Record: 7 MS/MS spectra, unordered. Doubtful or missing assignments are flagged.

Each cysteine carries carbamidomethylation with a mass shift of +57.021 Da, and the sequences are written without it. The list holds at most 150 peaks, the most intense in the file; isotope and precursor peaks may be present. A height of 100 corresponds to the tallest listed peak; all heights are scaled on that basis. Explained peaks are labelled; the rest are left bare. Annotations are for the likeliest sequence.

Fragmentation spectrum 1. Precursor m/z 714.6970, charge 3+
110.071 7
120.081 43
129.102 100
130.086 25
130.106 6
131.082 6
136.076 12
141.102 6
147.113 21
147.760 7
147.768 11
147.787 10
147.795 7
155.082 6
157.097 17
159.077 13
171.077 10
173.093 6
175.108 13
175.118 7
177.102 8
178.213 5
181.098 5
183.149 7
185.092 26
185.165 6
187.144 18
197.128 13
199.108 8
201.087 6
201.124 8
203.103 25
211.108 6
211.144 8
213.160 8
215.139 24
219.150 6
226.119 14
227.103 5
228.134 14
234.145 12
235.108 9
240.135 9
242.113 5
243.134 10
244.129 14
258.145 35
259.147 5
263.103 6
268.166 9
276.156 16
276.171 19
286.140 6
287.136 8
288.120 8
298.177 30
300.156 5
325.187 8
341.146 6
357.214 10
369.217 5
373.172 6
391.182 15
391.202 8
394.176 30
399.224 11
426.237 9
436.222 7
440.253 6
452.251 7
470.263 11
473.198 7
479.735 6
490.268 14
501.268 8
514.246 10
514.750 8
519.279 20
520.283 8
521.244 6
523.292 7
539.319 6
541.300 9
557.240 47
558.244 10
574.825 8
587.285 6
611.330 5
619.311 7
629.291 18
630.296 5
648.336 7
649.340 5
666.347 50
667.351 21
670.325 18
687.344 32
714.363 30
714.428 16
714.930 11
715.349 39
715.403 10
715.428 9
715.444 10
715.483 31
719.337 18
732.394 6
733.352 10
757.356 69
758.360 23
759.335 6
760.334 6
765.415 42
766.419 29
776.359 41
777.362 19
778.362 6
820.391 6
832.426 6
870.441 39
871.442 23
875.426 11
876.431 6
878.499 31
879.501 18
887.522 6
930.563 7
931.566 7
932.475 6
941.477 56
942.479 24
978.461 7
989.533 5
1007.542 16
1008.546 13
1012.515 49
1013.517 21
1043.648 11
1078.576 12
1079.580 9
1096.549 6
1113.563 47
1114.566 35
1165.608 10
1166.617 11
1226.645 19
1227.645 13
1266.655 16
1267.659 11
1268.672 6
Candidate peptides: unassigned

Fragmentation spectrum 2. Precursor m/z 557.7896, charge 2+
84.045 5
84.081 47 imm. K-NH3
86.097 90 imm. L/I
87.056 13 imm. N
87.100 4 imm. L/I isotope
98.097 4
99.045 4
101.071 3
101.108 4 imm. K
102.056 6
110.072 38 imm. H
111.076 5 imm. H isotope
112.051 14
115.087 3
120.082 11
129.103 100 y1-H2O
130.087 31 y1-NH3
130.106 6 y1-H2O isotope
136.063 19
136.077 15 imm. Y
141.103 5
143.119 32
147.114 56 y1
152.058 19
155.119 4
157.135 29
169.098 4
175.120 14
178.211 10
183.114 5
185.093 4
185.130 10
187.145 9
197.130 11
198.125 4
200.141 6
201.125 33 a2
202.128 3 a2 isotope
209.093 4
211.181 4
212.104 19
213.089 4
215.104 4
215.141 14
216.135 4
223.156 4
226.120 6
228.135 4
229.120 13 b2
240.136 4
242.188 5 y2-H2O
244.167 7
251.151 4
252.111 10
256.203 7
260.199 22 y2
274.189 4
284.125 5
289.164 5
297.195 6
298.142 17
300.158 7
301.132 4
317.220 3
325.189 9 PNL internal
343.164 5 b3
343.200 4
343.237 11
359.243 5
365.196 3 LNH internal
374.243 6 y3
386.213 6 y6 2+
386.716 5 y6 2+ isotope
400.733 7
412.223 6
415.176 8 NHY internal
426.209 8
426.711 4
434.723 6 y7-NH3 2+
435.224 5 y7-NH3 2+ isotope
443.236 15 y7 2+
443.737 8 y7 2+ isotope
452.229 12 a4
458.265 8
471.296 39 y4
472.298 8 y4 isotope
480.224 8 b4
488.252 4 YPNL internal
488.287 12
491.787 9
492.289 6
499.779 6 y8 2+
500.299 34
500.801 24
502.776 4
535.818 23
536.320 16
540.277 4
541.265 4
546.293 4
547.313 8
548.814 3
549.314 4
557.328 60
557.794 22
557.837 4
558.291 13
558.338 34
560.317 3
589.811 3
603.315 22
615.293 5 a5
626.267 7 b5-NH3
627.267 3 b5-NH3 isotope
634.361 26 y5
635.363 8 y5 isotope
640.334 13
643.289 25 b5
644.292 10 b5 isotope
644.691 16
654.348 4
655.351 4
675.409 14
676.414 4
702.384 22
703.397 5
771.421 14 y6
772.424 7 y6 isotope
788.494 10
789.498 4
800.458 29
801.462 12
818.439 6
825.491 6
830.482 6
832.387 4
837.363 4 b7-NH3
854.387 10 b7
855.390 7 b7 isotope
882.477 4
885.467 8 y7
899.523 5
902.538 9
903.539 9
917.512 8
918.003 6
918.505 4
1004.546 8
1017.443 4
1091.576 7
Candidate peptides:
1. N[+0.9840]LNHYPNLK picked at isotope +1 0.99
Matched intensity: 44%

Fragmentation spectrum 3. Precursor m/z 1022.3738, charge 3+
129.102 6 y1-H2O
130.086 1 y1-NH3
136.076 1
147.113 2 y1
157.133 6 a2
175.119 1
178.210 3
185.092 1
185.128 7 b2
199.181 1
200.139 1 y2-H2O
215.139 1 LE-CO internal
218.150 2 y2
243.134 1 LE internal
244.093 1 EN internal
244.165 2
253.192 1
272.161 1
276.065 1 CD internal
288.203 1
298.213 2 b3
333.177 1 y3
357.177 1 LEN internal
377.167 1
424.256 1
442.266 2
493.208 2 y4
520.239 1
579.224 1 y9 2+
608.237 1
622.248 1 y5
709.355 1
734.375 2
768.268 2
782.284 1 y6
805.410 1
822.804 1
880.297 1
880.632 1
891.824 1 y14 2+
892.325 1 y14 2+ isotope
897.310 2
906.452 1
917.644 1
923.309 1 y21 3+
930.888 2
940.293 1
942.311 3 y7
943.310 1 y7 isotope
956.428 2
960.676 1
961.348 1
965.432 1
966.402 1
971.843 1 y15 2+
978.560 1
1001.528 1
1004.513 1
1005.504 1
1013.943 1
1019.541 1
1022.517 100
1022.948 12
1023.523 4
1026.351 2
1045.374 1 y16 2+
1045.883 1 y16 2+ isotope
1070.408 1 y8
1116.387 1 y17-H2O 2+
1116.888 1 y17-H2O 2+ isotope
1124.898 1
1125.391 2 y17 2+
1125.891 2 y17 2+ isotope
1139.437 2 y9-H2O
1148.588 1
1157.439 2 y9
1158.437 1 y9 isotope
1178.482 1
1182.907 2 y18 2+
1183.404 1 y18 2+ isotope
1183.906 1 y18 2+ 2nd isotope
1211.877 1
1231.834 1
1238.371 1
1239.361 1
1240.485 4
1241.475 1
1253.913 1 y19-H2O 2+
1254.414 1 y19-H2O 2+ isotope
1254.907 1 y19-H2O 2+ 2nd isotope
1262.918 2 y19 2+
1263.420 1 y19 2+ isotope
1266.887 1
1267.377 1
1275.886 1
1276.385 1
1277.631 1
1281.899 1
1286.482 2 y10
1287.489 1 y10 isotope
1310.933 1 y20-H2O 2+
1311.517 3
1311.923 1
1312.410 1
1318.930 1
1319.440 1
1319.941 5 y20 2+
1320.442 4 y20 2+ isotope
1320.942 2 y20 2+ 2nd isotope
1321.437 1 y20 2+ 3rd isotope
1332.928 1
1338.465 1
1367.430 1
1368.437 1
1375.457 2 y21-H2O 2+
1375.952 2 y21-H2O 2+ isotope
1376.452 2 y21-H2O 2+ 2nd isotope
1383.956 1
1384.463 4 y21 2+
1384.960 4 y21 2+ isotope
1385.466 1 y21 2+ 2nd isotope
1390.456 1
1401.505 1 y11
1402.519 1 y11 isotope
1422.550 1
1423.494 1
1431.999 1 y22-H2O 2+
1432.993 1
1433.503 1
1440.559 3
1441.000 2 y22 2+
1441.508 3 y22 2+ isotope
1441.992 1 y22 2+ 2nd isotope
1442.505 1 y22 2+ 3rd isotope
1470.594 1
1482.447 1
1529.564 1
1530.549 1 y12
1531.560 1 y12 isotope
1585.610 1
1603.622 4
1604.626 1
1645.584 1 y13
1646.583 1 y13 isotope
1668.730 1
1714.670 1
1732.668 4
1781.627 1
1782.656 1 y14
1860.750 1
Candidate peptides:
1. ALLENCDCFCHDEN[+0.9840]ESKCCECDAK 0.99
Error: -2.5 ppm | Matched intensity: 35%

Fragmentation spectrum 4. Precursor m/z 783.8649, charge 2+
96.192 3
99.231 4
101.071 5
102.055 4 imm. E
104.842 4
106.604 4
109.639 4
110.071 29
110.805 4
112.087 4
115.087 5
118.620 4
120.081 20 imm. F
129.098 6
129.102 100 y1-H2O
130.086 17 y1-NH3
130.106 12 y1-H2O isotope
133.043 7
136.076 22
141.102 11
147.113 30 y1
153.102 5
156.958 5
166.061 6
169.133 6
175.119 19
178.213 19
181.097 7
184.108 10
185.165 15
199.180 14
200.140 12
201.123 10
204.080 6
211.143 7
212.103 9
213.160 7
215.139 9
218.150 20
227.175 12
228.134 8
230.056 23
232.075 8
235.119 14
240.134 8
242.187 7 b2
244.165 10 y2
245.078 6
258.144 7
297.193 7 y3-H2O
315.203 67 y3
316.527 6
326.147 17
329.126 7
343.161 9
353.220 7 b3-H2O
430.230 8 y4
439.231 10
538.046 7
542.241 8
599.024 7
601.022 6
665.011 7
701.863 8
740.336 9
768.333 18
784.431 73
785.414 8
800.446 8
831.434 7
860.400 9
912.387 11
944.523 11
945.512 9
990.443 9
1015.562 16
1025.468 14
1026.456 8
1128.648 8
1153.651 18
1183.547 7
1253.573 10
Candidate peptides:
1. KLEN[+0.9840]EN[+0.9840]FLM[+15.9949]N[+0.9840]APK 0.80

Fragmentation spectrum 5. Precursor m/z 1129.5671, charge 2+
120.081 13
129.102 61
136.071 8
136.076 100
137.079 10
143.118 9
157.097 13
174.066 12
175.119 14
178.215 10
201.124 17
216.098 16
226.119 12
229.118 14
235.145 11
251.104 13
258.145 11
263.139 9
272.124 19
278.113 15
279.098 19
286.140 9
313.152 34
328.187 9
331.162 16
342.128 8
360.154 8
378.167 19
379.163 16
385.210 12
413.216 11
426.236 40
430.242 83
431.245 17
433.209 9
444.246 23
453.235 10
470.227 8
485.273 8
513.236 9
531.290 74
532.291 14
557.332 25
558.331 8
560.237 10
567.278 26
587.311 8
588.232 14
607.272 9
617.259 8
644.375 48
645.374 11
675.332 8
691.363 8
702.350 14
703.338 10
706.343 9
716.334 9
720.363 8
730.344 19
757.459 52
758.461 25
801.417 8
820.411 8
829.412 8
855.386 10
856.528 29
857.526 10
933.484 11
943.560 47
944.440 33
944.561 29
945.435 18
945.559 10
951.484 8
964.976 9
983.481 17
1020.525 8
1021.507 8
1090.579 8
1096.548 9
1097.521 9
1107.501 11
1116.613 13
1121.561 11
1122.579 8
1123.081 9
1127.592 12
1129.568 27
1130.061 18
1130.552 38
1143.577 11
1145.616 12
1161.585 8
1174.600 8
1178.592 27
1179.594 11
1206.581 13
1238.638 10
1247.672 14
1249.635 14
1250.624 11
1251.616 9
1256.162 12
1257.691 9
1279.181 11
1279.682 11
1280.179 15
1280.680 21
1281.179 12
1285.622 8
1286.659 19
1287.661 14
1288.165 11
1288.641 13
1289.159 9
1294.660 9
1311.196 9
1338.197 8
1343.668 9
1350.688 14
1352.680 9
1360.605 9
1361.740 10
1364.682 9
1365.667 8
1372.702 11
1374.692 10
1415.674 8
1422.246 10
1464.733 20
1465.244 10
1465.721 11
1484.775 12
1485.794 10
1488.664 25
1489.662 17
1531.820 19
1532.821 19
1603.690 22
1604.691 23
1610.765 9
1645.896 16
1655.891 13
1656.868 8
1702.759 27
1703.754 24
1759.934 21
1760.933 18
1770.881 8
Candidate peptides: none found

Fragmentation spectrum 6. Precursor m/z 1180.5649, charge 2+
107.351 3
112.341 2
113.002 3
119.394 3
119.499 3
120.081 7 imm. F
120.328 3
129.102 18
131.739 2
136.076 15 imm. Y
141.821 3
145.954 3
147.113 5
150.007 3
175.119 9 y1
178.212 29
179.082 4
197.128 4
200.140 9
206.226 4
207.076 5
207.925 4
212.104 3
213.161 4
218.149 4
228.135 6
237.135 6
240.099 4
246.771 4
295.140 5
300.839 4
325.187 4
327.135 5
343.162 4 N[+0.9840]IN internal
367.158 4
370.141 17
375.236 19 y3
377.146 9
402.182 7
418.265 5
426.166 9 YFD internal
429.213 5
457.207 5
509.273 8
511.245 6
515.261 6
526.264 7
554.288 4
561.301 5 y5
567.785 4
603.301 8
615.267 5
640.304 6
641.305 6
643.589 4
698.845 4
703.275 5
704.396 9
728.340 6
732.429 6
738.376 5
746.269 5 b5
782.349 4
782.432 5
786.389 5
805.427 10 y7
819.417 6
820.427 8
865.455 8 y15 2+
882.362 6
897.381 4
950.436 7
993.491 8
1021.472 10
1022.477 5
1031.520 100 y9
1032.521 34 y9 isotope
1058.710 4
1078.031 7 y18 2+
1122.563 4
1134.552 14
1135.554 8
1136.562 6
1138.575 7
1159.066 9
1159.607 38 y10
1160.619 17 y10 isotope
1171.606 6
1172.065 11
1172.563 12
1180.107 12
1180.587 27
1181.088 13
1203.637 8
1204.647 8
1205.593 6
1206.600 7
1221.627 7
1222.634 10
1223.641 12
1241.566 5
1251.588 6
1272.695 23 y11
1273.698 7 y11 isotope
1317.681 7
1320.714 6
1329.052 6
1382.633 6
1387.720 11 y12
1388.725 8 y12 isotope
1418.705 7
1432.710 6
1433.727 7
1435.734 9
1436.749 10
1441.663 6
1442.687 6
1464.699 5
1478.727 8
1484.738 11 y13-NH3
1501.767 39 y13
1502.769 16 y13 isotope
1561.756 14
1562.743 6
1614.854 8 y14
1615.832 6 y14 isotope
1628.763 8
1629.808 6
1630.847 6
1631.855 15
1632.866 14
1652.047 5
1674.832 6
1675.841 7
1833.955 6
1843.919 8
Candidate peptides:
1. [+42.0106]-YYFDN[+0.9840]INDIKPEMLADSIR 0.85
2. [+42.0106]-YYFDNINDIKPEMLADSIR picked at isotope +1 0.15
Either deamidation, or the instrument picked a heavier isotope.
Error: +4.7 ppm | Matched intensity: 35%

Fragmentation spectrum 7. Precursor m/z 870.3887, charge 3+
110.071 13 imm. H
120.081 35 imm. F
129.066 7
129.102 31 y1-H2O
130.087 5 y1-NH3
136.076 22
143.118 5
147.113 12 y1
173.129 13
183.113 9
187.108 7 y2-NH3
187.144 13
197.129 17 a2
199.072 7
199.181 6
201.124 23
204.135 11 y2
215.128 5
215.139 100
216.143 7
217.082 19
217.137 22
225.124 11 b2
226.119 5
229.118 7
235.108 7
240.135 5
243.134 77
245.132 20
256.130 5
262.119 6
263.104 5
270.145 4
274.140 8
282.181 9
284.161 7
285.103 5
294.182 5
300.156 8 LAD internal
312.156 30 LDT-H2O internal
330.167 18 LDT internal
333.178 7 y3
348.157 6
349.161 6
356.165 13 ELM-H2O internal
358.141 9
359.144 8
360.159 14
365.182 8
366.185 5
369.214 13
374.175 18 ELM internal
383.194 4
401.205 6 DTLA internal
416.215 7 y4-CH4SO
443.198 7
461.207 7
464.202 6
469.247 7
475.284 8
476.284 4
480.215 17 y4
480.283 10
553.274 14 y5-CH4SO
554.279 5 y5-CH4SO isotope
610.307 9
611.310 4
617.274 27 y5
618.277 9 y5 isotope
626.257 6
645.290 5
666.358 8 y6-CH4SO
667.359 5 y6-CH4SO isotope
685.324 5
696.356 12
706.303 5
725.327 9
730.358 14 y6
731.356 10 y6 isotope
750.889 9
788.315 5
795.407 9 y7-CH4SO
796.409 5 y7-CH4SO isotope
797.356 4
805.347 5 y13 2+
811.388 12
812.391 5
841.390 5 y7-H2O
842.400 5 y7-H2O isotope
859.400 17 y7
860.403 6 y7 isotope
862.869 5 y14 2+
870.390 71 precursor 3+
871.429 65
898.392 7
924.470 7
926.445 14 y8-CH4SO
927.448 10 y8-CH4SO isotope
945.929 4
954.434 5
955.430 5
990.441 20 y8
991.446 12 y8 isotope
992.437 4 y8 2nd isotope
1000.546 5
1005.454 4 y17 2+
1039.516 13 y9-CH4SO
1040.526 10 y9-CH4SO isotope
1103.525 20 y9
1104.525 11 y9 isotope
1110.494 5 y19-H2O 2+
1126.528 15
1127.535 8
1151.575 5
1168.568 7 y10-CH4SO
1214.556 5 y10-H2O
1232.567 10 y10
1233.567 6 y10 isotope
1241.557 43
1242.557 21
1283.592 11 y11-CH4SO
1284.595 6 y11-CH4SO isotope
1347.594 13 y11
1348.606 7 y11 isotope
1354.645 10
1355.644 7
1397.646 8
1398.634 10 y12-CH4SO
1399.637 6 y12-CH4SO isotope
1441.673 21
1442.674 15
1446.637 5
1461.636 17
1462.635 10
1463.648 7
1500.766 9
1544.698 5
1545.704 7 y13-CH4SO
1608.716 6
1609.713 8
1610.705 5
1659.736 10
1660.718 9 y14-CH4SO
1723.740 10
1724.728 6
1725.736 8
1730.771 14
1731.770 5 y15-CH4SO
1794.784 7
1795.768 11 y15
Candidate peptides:
1. [-18.0106]-EIM[+15.9949]LDTLADFN[+0.9840]DELMELHM[+15.9949]EGK 0.65
2. [-18.0106]-EIM[+15.9949]LDTLADFNDELMELHM[+15.9949]EGK picked at isotope +1 0.20
Either deamidation, or the instrument picked a heavier isotope.

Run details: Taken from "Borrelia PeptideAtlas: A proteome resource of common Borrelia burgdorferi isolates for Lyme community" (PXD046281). The sample was obtained from Borreliella burgdorferi.